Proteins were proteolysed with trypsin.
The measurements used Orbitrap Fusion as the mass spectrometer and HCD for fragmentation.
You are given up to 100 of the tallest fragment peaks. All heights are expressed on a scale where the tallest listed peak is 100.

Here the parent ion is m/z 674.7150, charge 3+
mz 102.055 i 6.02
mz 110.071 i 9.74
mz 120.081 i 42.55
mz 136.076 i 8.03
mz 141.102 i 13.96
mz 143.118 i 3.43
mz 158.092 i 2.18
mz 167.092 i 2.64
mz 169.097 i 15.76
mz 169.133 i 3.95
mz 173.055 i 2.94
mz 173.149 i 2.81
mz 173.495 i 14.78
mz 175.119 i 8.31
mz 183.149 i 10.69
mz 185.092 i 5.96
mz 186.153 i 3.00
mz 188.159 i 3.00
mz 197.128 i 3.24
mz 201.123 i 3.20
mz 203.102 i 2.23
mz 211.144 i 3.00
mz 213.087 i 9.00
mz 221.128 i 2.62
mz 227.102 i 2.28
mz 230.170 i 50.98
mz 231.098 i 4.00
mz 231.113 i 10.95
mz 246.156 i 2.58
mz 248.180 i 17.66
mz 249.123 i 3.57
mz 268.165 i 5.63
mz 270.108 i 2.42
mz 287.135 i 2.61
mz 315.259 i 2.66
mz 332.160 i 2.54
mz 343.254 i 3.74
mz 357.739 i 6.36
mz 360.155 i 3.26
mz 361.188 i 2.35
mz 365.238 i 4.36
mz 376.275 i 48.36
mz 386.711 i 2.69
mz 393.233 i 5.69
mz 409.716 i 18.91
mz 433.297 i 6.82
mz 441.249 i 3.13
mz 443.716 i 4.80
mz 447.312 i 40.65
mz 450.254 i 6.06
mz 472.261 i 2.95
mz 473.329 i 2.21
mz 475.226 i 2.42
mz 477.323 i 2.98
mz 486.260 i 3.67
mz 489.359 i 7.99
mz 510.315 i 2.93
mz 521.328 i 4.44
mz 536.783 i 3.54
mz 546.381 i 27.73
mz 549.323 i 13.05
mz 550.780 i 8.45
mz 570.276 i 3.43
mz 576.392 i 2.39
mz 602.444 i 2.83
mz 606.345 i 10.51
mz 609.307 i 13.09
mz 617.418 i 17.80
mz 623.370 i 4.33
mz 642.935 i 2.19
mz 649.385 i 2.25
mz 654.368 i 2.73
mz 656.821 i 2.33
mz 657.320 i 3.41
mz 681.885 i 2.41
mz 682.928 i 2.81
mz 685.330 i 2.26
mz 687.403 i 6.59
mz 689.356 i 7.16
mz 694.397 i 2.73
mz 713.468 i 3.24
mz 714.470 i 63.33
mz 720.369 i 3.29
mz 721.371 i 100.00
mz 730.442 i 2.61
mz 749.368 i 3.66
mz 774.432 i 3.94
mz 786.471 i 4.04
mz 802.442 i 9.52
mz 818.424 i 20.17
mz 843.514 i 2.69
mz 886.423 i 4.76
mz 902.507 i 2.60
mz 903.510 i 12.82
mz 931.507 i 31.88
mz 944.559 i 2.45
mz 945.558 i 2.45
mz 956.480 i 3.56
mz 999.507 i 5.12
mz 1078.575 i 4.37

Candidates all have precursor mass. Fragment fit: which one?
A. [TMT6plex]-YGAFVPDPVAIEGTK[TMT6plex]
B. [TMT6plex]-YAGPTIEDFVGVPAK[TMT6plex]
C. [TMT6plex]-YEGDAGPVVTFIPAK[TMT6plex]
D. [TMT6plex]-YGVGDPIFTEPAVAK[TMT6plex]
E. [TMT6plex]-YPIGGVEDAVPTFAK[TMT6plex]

D - [TMT6plex]-YGVGDPIFTEPAVAK[TMT6plex]. Matched b and y ions by option: 4 for A, 3 for B, 3 for C, 16 for D and 4 for E.

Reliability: very strong, 99%
Peak identities: imm(E) (102.055) | imm(F) (120.081) | imm(Y) (136.076) | internal-PA-CO (141.102) | internal-PA (169.097) | internal-GD (173.055) | internal-PI-CO (183.149) | internal-DP-CO (185.092) | internal-TE-CO (203.102) | internal-PI (211.144) | internal-DP (213.087) | internal-FT-CO (221.128) | internal-EP (227.102) | whole tag (230.170) | internal-TE (231.098) | internal-FT-H2O (231.113) | internal-FT (249.123) | internal-PAV (268.165) | internal-GDP (270.108) | y5++ (357.739) | a1 (365.238) | y1 (376.275) | b1 (393.233) | y2 (447.312) | b2 (450.254) | a3 (521.328) | y3 (546.381) | b3 (549.323) | b4 (606.345) | y4 (617.418) | y5 (714.470) | b5 (721.371) | b6 (818.424) | y6 (843.514) | a7 (903.510) | b7 (931.507) | y7 (944.559) | y7 M+1 (945.558) | b8 (1078.575)